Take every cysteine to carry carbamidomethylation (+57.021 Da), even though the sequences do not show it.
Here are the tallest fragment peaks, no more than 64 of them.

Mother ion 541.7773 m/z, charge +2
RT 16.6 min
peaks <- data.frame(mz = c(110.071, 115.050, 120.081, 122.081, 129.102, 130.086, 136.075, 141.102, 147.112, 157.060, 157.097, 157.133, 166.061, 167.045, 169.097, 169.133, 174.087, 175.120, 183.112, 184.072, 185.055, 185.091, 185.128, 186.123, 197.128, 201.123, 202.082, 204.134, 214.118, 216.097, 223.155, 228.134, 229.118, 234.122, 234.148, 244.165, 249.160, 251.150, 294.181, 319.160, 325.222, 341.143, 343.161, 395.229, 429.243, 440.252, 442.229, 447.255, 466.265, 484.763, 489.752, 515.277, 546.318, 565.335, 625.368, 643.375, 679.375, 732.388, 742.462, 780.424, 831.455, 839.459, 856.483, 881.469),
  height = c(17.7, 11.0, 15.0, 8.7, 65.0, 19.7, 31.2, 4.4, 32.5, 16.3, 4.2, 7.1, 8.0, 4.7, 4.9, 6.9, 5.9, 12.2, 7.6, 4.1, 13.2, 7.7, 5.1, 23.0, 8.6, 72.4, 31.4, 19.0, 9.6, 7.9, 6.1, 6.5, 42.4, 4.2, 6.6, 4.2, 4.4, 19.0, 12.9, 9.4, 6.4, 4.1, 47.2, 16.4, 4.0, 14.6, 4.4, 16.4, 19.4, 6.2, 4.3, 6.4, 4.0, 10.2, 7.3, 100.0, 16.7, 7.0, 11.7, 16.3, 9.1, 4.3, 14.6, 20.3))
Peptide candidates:
1. SNTTNVATFK (prob. 99%)
Molecular formula: C46H75N13O17 | Precursor mass error: -0.3 ppm | Intensity explained: 31% | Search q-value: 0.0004 | Precursor neutral mass: 1081.540 Da | Order not shown by the fragments: S1-N2
Explained peaks:
- 120.081: imm. F
- 129.102: y1-18
- 130.086: y1-17
- 147.112: y1
- 174.087: a2
- 184.072: b2-18
- 185.055: b2-17
- 202.082: b2
- 294.181: y2
- 395.229: y3
- 466.265: y4
- 489.752: y9-17(2+)
- 565.335: y5
- 679.375: y6
- 780.424: y7
- 881.469: y8

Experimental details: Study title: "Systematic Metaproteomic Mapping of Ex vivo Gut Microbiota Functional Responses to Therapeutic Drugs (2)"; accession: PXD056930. The study tests how 312 therapeutic compounds affect the metaproteomes of six ex vivo cultured human gut microbiota, looking at functional redundancy and antimicrobial resistance proteins. This deposit holds two label-free runs from the drug-screen plates. Sample conditions: organism: human gut metagenome; material: feces (ex vivo cultured gut microbiota). For digestion, trypsin was used. Peptides were fragmented with HCD and the spectra were recorded on Orbitrap Exploris 480.